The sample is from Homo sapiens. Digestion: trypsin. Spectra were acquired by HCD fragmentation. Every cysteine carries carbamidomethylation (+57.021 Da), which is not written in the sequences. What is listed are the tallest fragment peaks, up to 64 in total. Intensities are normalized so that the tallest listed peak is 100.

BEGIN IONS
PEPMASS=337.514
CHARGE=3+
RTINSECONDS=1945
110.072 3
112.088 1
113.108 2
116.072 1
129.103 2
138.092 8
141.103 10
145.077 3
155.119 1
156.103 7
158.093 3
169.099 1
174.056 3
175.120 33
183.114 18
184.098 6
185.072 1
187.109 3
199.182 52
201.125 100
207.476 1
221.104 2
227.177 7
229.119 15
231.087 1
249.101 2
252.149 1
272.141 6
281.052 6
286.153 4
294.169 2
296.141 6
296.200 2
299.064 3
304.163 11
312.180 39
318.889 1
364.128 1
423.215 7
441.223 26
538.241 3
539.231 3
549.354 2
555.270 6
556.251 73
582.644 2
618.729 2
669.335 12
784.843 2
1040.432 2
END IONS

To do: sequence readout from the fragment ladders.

The precursor sits at m/z 337.514 with charge 3+, so the neutral mass is 1009.520 Da.

y ladder, read from the C-terminal end, beginning with water plus a proton (19.018):
y1 175.120: +156.102 = R
y2 312.180: +137.060 = H
y3 441.223: +129.043 = E
y4 556.251: +115.028 = perhaps D
y5 669.335: +113.084 = L/I
End of the y ladder to MH+: 341.19 = an unresolved gap

What the steps support is [gap 341.19]L[gap 115.028]EHR; they leave the rest open. Any L could be I.

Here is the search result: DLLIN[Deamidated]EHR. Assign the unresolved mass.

DLL weighs 341.195, for the gap of 341.19.
N[Deamidated] weighs 115.027, for the gap of 115.028.
Calculated mass 1009.519 Da; observed 1009.520 Da.

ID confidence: 0.99
Annotated peaks: a2 at 201.125, y4 at 556.251, internal LL-CO at 199.182, y2 at 312.180, y1 at 175.120, y3 at 441.223, b2 at 229.119, y5 at 669.335, y3-H2O at 423.215, internal LL at 227.177, y1-NH3 at 158.093, H immonium at 110.072, y4-H2O at 538.241, y2-H2O at 294.169, R-NH3 immonium at 112.088